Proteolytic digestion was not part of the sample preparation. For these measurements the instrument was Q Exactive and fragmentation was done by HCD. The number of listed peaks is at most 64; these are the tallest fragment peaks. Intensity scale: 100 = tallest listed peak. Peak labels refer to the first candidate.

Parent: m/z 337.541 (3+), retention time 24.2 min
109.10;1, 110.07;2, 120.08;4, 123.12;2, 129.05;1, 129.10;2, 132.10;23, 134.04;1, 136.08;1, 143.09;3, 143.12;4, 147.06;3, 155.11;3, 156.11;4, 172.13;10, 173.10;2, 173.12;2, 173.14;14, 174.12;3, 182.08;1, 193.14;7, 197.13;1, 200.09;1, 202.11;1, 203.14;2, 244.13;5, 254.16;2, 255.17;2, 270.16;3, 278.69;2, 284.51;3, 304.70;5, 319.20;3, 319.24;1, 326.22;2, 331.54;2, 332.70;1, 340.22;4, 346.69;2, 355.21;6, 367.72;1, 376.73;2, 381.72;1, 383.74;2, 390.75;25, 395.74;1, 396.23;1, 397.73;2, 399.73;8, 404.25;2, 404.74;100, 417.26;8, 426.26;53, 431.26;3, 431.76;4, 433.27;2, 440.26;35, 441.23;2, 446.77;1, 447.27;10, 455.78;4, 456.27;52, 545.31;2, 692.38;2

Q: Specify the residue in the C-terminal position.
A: Leucine or isoleucine, i.e. L/I.

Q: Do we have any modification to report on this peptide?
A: No, none to report.

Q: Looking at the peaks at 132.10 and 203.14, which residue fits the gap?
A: The step is 71.04; alanine (A) has residue mass 71.04 and matches it.

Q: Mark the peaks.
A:
- 132.10: y1 +L
- 203.14: y2 +A
- 456.27: y8²⁺
- 197.13: b2 +VP
- 304.70: b5²⁺ +RVR
- 340.22: b6²⁺ +A
- 404.74: b7²⁺ +E
- 440.26: b8²⁺ +A
- 447.27: y8-H2O²⁺
- 395.74: b7-H2O²⁺
- 396.23: b7-NH3²⁺
- 431.26: b8-H2O²⁺
- 331.54: prec-H2O³⁺
- 254.16: int. PR

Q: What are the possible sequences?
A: VPRVRAEAL - very strong

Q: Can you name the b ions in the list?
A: b2, b5, b6, b7 and b8.

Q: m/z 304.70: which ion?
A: Peak at m/z 304.70, assigned b5²⁺: the first 5 residues (VPRVR), charge 2+.

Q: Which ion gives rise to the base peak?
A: m/z: 404.74 | Ion: b7²⁺ | Description: the first 7 residues (VPRVRAE), charge 2+